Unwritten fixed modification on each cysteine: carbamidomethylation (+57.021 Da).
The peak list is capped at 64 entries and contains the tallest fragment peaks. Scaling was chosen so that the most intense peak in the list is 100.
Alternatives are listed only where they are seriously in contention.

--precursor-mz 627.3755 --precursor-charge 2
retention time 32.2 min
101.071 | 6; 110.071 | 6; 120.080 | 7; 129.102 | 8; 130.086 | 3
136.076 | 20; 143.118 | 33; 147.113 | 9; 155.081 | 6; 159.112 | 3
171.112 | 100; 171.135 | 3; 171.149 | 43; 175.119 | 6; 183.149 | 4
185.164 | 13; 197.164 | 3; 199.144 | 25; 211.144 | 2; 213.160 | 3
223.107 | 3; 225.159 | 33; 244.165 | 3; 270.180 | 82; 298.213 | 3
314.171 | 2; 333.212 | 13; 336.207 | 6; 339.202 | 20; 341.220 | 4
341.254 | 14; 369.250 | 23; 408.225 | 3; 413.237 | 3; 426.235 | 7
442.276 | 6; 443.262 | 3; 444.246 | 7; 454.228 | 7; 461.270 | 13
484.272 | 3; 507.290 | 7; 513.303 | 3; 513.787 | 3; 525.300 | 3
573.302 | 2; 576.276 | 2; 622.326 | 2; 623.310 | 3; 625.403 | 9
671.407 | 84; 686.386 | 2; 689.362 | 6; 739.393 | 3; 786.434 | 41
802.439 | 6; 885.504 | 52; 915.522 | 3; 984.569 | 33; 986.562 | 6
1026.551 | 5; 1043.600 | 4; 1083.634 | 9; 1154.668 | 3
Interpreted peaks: 147.113: y1; 333.212: y3; 461.270: y4; 671.407: y6; 336.207: y6^2+; 786.434: y7; 885.504: y8; 984.569: y9; 1083.634: y10; 1154.668: y11; 171.112: b2; 270.180: b3; 369.250: b4; 129.102: y1-H2O; 130.086: y1-NH3; 443.262: y4-H2O; 444.246: y4-NH3; 484.272: y9-NH3^2+; 143.118: a2; 341.254: a4; 171.149: internal-VV-CO; 183.149: internal-PI-CO; 199.144: internal-VV; 211.144: internal-PI; 298.213: internal-VVV; 314.171: internal-VVD; 339.202: internal-PIQ; 413.237: internal-VVVD; 426.235: internal-PIQS; 454.228: internal-DPIQ; 525.300: internal-PIQSV; 101.071: immonium Q
Top candidate: VAVVVDPIQSVK, 99%
Mods: none
Chemical formula: C57H100N14O17
Mass error: -2.1 ppm
Organism: Homo sapiens
Precursor neutral mass: 1252.736 Da
Order not shown by the fragments: P7-I8, S10-V11

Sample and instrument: The biological source of the sample is Homo sapiens. The sample: run type: fraction series; strain: HCCLM3; material: cells; health: hepatocellular carcinoma; method: Q Exactive, data-dependent LC-MS/MS. Precursor fragmentation: HCD.